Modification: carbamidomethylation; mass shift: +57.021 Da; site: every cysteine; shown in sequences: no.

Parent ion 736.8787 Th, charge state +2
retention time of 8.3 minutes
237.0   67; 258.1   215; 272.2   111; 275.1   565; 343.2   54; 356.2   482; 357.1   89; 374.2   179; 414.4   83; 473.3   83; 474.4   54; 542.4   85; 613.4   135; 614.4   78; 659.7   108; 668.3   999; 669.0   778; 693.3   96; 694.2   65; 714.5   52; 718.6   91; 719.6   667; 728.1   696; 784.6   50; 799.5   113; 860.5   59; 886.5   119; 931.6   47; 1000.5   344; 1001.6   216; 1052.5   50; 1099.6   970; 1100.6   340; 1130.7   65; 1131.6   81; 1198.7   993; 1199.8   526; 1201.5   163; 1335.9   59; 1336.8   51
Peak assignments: 272.2 (y2), 275.1 (b2), 343.2 (y3), 356.2 (b3-H2O), 357.1 (b3-H2O iso1), 374.2 (b3), 414.4 (y4), 473.3 (b4), 542.4 (y5), 613.4 (y6), 668.3 (y12^2), 728.1 (parent-H2O^2), 799.5 (y7), 860.5 (b7), 886.5 (y8), 931.6 (b8), 1000.5 (y9), 1001.6 (y9 iso1), 1099.6 (y10), 1100.6 (y10 iso1), 1130.7 (b10), 1198.7 (y11), 1199.8 (y11 iso1), 1201.5 (b11), 1335.9 (y12), 1336.8 (y12 iso1)
Call: HHVVNSWAQAAPR
Probability correct: 99%
Molecular formula: C65H97N23O17
Monoisotopic mass: 1471.7433 Da
Error: -0.3 ppm
Cleavages seen: 11 of 12
From protein: Uncharacterized protein (Tb05.45E22.690, Q57Z13)
Protein positions: 97-109
Precursor neutral mass: 1471.743 Da
Residues the ladder does not order: P12-R13

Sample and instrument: Species of origin: Trypanosoma brucei brucei TREU927. Affinity-purified small subunit assembly intermediate of the Trypanosoma brucei mitochondrial ribosome was analysed by LC-MS/MS to inventory mitoribosomal proteins and maturation factors. The inventory supported a cryo-EM structure. No comparison groups are designed. Conditions of this sample: strain: TREU927; material: affinity-purified mitoribosomal small subunit assembly intermediate. The digest was prepared with trypsin. Instrument of acquisition: LTQ Orbitrap Elite. The fragment scans are low resolution (about ±0.5 m/z).